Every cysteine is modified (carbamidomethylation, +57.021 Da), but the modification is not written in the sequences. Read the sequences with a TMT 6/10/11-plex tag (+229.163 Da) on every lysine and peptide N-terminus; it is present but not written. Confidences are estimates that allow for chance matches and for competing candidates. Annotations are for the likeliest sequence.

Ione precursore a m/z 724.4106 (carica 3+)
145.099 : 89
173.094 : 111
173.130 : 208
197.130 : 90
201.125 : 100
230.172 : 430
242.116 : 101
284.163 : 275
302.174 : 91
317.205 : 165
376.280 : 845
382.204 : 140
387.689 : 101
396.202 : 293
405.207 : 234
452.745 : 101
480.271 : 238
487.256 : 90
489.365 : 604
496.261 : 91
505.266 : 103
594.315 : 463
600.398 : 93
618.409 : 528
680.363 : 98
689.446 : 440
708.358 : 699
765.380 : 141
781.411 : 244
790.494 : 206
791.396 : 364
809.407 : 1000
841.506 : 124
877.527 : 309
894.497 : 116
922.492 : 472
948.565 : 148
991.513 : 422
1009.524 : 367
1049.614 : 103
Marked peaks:
376.280 → y1 +K
489.365 → y2 +I
618.409 → y3 +E
689.446 → y4 +A
790.494 → y5 +T
877.527 → y6 +S
948.565 → y7 +A
1049.614 → y8 +T
317.205 → b1 +S
480.271 → b2 +Y
594.315 → b3 +N
708.358 → b4 +N
809.407 → b5 +T
922.492 → b6 +I
1009.524 → b7 +S
600.398 → y3-H2O
791.396 → b5-H2O
991.513 → b7-H2O
680.363 → a4
781.411 → a5
894.497 → a6
145.099 → int(TA-CO)
173.094 → int(TA)
173.130 → int(IS-CO)
201.125 → int(IS)
284.163 → int(TIS-H2O)
302.174 → int(TIS)
230.172 → tag ion
Likeliest peptide: SYNNTISLTASTAEIK
Estimated probability: 99%
Mods: only the fixed ones
Theoretical neutral mass: 2170.1887 Da
Mass error: +9.8 ppm
Share of listed intensity explained: 85%
Organism: Desulfitobacterium hafniense
Precursor neutral mass: 2170.210 Da

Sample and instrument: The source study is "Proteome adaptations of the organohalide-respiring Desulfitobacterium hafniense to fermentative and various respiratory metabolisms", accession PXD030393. Sample source (organism): Desulfitobacterium hafniense DCB-2. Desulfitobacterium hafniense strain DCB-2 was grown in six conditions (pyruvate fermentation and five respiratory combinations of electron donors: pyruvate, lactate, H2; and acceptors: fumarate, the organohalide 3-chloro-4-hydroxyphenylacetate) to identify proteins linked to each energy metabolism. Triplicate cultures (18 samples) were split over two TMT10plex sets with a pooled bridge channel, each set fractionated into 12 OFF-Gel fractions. Recorded for this sample: strain: DCB-2; material: cells; extract: OFF-Gel peptide fraction; fraction: 07. The digestion used trypsin. Mass spectrometer: Orbitrap Fusion Lumos. Fragmentation method: HCD.